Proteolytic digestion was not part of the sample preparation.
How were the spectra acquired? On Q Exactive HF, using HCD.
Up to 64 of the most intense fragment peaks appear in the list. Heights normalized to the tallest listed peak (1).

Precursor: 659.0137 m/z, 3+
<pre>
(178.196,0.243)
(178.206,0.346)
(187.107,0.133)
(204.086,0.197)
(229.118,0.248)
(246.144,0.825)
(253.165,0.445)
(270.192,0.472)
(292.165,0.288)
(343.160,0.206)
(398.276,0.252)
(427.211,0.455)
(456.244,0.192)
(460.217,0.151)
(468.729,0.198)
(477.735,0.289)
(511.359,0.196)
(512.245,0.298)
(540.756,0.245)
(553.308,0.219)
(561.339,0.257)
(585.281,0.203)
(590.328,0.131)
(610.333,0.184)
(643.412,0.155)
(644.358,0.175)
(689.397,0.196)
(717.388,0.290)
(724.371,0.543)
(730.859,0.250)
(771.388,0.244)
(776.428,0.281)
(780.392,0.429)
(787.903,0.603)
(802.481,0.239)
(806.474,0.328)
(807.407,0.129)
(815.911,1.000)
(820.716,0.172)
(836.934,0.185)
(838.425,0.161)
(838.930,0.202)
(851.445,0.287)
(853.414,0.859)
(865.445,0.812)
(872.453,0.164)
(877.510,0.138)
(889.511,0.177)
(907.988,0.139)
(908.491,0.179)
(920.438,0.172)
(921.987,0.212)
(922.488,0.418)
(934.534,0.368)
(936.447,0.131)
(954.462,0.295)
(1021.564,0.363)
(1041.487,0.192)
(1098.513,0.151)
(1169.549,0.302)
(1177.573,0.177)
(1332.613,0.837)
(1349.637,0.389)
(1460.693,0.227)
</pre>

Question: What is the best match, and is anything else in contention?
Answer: LRPADGNETSGAYKVAVLN (prob. 0.99)

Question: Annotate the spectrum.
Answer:
* 229.118 = y2-NH3
* 246.144 = y2
* 253.165 = b2-NH3
* 270.192 = b2
* 292.165 = YK internal
* 398.276 = KVAV internal
* 427.211 = b8++
* 468.729 = b9-H2O++
* 477.735 = b9++
* 512.245 = b10-H2O++
* 540.756 = b11-H2O++
* 553.308 = b5
* 585.281 = b12++
* 610.333 = b6
* 643.412 = y6
* 724.371 = b7
* 730.859 = b14++
* 771.388 = b15-H2O++
* 780.392 = b15++
* 806.474 = y7
* 815.911 = b16++
* 853.414 = b8
* 865.445 = b17++
* 877.510 = y8
* 921.987 = b18++
* 922.488 = b18++ isotope
* 934.534 = y9
* 936.447 = b9-H2O
* 954.462 = b9
* 1021.564 = y10
* 1041.487 = b10
* 1098.513 = b11
* 1169.549 = b12
* 1332.613 = b13

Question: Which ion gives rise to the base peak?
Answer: m/z 815.911 is identified as b16++, representing the first 16 residues (LRPADGNETSGAYKVA), charge 2+.